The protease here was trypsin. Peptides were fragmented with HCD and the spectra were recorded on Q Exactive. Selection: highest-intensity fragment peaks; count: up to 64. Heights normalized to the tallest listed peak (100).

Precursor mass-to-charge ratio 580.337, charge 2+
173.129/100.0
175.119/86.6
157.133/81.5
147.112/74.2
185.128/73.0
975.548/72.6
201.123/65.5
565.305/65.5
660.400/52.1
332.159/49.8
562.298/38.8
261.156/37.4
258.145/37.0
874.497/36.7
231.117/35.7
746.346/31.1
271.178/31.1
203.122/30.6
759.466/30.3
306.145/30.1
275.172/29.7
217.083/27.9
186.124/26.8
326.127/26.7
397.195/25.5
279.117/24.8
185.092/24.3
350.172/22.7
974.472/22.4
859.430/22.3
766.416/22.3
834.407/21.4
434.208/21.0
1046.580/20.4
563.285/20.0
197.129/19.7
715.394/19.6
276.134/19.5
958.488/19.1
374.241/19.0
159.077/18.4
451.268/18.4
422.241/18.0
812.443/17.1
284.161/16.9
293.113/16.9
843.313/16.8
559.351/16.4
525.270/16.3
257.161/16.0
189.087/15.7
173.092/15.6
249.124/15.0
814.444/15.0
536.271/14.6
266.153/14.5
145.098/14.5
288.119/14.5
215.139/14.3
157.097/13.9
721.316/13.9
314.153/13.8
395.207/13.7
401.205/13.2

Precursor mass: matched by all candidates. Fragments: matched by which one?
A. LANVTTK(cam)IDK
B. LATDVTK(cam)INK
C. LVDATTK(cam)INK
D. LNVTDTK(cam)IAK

Which one? B, LATDVTK(cam)INK. Matched fragment ions of the b and y series: 4 for A, 11 for B, 6 for C and 2 for D.

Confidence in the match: good, 90%
Assigned peaks: y(1) = 147.112, y(2) = 261.156, y(3) = 374.241, y(4) = 559.351, y(5) = 660.400, y(6) = 759.466, y(7) = 874.497, y(8) = 975.548, y(9) = 1046.580, b(2) = 185.128, b(4) = 401.205, a(2) = 157.133, internal-ATD = 288.119